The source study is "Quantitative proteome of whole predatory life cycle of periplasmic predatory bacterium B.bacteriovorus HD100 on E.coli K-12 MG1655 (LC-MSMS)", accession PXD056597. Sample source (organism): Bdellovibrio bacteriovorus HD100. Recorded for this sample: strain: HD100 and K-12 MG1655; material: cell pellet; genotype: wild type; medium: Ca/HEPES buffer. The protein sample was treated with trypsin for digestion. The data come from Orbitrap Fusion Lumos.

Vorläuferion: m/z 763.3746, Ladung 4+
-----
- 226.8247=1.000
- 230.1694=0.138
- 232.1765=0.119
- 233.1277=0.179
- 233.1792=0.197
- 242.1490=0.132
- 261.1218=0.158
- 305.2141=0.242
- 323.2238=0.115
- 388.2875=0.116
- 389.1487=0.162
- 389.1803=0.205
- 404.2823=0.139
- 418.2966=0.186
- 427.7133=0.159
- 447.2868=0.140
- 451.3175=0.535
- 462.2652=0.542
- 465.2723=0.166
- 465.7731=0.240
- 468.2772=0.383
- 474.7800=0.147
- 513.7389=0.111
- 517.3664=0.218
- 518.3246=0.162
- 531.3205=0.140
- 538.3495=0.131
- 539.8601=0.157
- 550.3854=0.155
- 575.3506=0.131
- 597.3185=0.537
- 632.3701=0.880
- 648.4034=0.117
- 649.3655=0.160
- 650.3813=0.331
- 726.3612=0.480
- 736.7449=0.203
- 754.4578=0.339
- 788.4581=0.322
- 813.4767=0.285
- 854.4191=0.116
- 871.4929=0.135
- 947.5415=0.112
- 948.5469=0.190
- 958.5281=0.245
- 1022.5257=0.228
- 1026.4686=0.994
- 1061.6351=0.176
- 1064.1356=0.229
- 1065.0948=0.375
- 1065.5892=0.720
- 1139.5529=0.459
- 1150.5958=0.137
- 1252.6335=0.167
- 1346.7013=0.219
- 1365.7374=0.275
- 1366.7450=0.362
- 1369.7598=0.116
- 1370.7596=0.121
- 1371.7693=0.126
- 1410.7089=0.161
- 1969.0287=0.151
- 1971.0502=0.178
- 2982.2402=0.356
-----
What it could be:
1. [TMTpro]-YEEQGDLIQMEPYQSM[Oxidation]GVGISVTR (0.99)
Mods: a TMTpro tag on the N-terminus and oxidation on M16; Mass error: -0.1 ppm; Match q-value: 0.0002; Species: Bdellovibrio bacteriovorus; Precursor neutral mass: 3049.469 Da
Annotation: 305.2141 (whole tag), 389.1487 (internal QME), 389.1803 (internal PYQ), 462.2652 (y4), 468.2772 (b1), 575.3506 (y5), 597.3185 (b2), 632.3701 (y6), 726.3612 (b3), 788.4581 (y8), 854.4191 (b4), 871.4929 (y9-CH4SO), 958.5281 (y10-CH4SO), 1022.5257 (y10), 1026.4686 (b6), 1139.5529 (b7), 1150.5958 (y11), 1252.6335 (b8), 1346.7013 (y13-CH4SO), 1410.7089 (y13)